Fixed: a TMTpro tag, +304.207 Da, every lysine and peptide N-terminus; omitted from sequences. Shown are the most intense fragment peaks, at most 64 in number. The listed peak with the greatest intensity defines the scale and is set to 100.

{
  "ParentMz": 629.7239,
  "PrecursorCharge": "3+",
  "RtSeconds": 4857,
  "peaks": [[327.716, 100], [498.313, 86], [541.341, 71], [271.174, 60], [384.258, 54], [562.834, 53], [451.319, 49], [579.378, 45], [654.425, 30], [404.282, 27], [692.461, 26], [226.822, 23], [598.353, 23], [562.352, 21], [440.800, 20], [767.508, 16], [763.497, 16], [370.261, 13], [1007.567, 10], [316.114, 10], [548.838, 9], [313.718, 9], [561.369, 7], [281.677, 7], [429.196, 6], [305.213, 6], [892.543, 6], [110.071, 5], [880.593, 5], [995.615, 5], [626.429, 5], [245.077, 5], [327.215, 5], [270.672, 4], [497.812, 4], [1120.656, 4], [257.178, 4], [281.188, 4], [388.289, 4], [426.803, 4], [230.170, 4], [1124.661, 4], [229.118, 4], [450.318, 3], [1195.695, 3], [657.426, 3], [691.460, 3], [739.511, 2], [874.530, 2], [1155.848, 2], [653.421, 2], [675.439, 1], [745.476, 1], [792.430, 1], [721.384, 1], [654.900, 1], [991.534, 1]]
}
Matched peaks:
y1 451.319
y2 579.378
y3 692.461
y4 763.497
y5 892.543
y6 1007.567
y7 1120.656
b1 404.282
b2 541.341
b2 2+ 271.174
b3 654.425
b3 2+ 327.716
b4 767.508
b4 2+ 384.258
b5 880.593
b5 2+ 440.800
b6 995.615
b6 2+ 498.313
b7 1124.661
b7 2+ 562.834
b8 1195.695
b8 2+ 598.353
b9 2+ 654.900
y2-H2O 561.369
y2-NH3 562.352
y2-NH3 2+ 281.677
y3-NH3 675.439
y5-H2O 874.530
a3 626.429
a4 739.511
int(LD) 229.118
int(DE) 245.077
int(DEA) 316.114
int(LDEA) 429.196
imm(H) 110.071
intact tag 305.213
Assignment: VHLLLDEALQK
Confidence: high
Formula: C74[13C]14H149N17[15N]4O23 | Mass error: +0.7 ppm | Explained intensity: 88% | Backbone bonds with an ion: 10 of 10 | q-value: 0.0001

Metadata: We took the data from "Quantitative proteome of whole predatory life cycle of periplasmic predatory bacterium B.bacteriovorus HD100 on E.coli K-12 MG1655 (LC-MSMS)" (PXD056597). The sample was obtained from Bdellovibrio bacteriovorus HD100. Sample conditions: strain: HD100 and K-12 MG1655; material: cell pellet; genotype: wild type; medium: Ca/HEPES buffer. The peptides result from digestion with trypsin. Tandem mass spectra were obtained on Orbitrap Fusion Lumos.